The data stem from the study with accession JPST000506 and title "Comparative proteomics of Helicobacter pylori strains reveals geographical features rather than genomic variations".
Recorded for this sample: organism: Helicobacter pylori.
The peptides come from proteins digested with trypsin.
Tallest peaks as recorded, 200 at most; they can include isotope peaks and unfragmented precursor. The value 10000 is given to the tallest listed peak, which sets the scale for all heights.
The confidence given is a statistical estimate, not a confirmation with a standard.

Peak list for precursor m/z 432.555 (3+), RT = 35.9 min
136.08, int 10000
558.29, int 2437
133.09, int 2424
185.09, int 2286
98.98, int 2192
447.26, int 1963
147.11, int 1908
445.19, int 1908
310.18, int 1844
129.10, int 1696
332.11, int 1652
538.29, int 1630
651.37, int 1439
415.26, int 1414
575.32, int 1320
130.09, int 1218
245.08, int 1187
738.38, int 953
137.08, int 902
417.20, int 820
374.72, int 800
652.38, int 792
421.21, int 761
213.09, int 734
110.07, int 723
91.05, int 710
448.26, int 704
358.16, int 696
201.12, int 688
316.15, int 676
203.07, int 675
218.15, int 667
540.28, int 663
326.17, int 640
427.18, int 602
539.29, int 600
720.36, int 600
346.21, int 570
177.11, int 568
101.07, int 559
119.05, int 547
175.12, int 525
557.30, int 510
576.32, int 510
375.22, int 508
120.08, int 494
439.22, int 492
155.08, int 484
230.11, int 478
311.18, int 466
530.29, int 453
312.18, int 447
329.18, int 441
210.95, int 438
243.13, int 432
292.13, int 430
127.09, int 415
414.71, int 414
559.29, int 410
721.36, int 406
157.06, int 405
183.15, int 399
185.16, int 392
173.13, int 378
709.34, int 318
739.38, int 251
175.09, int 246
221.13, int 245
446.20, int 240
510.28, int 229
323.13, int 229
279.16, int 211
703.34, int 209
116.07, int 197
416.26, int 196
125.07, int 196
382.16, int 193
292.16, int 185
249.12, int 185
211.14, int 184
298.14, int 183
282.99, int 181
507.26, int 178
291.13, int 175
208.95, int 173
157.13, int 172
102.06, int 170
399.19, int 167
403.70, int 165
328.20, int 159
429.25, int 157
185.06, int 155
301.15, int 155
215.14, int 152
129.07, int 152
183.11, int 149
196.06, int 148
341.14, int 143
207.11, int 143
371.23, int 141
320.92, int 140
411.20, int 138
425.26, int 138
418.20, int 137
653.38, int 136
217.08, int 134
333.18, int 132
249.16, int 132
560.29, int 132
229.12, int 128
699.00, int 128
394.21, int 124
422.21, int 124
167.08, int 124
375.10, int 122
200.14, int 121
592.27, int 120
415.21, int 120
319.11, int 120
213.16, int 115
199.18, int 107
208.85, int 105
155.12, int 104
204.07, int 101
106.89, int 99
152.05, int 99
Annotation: y1+ +K = 147.11, y2+ +A = 218.15, y3+ +Q = 346.21, y4+ +T = 447.26, y5+ +Q = 575.32, y6+ +Y = 738.38, b2+ +LS = 201.12, b3+ +D = 316.15, b4+ +E = 445.19, y1-H2O+ = 129.10, y1-NH3+ = 130.09, y2-H2O+ = 200.14, y3-H2O+ = 328.20, y3-NH3+ = 329.18, y4-H2O+ = 429.25, y5-H2O+ = 557.30, y5-H2O++ = 279.16, y6-H2O+ = 720.36, b2-H2O+ = 183.11, b3-H2O+ = 298.14, b4-H2O+ = 427.18, a2+ = 173.13, a4+ = 417.20, int(SD-H2O) = 185.06, int(SD) = 203.07, int(EI-CO) = 215.14, int(DE-CO) = 217.08, int(QT) = 230.11, int(EI) = 243.13, int(DE) = 245.08, int(YQ) = 292.13, int(TQA) = 301.15, int(SDE) = 332.11, int(DEI) = 358.16, Q immonium = 101.07, E immonium = 102.06, Y immonium = 136.08, Y immonium isotope = 137.08, int(SD) isotope = 204.07, b4+ isotope = 446.20, y4+ isotope = 448.26, y5+ isotope = 576.32, y6+ isotope = 739.38
Suggested sequence: LSDEIYQTQAK, probability 99%
Cleavages seen: 9 of 10
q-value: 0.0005
Precursor neutral mass: 1294.643 Da
Probably mixed in: DPLVEYK (2+), giving b2+ = 213.09, y2+ = 310.18, b3+ = 326.17, y3+ = 439.22, y4+ = 538.29, y5+ = 651.37